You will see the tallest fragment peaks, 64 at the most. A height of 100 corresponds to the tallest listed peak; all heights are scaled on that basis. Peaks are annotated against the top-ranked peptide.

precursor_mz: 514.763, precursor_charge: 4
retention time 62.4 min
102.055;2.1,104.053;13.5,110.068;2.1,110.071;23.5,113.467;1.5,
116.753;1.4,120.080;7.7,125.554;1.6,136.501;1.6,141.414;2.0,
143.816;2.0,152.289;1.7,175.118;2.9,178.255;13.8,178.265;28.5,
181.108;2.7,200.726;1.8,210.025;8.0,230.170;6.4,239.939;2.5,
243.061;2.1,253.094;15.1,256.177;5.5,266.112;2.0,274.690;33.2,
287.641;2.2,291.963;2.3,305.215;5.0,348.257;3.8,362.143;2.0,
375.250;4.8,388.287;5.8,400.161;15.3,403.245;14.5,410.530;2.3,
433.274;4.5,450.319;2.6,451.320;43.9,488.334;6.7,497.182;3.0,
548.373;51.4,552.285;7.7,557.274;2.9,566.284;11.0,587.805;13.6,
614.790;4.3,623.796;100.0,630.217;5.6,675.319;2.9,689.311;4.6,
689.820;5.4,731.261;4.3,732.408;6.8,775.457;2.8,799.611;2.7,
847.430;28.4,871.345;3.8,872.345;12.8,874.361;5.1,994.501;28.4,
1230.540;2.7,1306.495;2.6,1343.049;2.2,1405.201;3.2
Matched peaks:
| m/z | ion |
|---|---|
| 451.320 | y1 +K(+304.21) |
| 548.373 | y2 +P |
| 274.690 | y2++ |
| 256.177 | b2 +RV |
| 403.245 | b3 +F |
| 732.408 | b6 +ITD |
| 847.430 | b7 +D |
| 994.501 | b8 +F |
| 566.284 | b9++ +H |
| 623.796 | b10++ +D |
| 689.311 | b11++ +M |
| 120.080 | b2-NH3++ |
| 557.274 | b9-H2O++ |
| 614.790 | b10-H2O++ |
| 375.250 | a3 |
| 253.094 | internal-HD |
| 400.161 | internal-DFH |
| 104.053 | imm. M |
| 110.071 | imm. H |
| 305.215 | intact tag |
| 689.820 | b11++ isotope |
Assignment: RVFITDDFHDMMPK(+304.21), confident
Calculated monoisotopic mass: 2055.0242 Da
Intensity explained: 69%
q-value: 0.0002
From protein: Endoplasmin (Hsp90b1, P08113)
Position in protein: 415-428
Measured neutral mass: 2055.023 Da

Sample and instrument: The specimen is from Mus musculus. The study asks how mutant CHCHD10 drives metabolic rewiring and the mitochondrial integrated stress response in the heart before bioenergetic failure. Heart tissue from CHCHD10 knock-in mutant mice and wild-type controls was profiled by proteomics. Conditions of this sample: material: heart. Protease: trypsin. Measured on Orbitrap Fusion Lumos (HCD).